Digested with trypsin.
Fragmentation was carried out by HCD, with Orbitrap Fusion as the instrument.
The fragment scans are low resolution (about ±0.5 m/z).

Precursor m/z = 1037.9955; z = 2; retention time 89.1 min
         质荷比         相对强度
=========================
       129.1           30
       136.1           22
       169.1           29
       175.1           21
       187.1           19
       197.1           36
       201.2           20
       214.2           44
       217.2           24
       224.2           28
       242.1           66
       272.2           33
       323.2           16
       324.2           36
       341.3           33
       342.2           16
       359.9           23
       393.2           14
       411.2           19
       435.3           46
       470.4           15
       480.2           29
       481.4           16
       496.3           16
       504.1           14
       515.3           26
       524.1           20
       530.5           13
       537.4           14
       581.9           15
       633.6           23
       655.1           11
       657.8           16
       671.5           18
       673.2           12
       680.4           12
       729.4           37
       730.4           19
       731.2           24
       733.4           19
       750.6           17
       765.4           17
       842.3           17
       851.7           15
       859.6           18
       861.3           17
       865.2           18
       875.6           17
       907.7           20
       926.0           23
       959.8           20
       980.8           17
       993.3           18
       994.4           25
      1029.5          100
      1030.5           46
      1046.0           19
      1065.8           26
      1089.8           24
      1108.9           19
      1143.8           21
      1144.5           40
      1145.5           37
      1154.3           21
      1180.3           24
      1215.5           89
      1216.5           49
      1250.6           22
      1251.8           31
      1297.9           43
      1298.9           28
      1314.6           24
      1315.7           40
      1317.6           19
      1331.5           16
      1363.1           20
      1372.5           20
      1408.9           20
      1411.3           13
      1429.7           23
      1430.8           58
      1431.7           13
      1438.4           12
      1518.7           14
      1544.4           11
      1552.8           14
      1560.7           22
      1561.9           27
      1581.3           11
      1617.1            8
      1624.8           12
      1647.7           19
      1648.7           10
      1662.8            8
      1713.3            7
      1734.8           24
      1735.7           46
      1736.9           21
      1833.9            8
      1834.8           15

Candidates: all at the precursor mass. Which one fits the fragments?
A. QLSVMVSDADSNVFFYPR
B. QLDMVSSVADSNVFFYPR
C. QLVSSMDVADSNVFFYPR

Select C (QLVSSMDVADSNVFFYPR). Counting the matched b and y ions gives 11 for A, 13 for B and 18 for C.

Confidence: 0.99
Matched peaks: 1215.5 is y10 | 242.1 is b2 | 1216.5 is y10 iso1 | 435.3 is y3 | 214.2 is a2 | 1144.5 is y9 | 729.4 is y5 | 1145.5 is y9 iso1 | 324.2 is b3-NH3 | 341.3 is b3 | 272.2 is y2 | 224.2 is b2-H2O | 515.3 is b5 | 1314.6 is y11 | 1734.8 is y15 | 1429.7 is y12 | 1560.7 is y13 | 136.1 is Imm-Y | 175.1 is y1 | 730.4 is y5 iso1 | 1647.7 is y14 | 411.2 is b4-NH3 | 733.4 is a7 | 323.2 is b3-H2O | 1648.7 is y14 iso1 | 1833.9 is y16